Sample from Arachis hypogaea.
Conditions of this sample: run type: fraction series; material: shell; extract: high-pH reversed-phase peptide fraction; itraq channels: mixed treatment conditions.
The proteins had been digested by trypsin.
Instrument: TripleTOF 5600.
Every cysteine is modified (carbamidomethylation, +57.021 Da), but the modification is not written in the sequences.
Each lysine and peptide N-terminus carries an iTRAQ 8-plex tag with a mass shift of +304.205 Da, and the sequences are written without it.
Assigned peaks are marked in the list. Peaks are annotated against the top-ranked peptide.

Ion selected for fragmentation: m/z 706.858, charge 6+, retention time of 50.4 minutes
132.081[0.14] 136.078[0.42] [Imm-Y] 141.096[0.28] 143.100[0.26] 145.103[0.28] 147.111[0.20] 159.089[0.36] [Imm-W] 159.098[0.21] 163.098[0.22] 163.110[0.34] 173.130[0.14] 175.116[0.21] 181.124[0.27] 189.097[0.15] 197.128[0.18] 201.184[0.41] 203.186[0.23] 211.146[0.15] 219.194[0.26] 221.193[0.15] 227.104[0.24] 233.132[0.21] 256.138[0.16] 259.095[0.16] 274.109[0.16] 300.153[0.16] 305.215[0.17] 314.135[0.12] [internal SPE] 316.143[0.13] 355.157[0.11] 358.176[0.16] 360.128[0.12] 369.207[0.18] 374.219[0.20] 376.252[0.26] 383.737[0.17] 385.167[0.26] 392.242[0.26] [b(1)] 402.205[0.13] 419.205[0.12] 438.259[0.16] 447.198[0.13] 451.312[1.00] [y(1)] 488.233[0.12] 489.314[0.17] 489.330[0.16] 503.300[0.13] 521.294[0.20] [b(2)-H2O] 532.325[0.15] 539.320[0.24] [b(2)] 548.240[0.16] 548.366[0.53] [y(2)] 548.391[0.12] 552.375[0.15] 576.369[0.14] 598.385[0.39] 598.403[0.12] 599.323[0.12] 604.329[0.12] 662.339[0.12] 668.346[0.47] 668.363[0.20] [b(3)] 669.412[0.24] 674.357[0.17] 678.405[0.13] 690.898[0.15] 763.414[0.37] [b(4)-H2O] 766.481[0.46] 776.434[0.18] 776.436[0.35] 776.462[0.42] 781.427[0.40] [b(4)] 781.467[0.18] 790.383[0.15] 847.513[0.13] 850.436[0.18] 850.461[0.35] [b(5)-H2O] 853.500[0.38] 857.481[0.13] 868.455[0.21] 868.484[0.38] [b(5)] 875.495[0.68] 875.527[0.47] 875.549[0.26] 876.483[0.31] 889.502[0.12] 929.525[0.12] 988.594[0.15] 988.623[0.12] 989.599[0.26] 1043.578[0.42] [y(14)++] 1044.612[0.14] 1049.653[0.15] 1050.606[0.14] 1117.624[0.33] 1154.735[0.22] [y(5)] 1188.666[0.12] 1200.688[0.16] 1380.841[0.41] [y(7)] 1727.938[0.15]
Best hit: SFELSWQFYGDNVGDTVLFGDSSPESSKPK [probable, 90%]
Formula: C171[13C]21H287N44[15N]3O60 | Theoretical neutral mass: 4235.1467 Da | Bond coverage: 10 of 29 | Source protein: monodehydroascorbate reductase (NADH) (Ahy_A02g005596, A0A445E7N6) | Precursor neutral mass: 4235.104 Da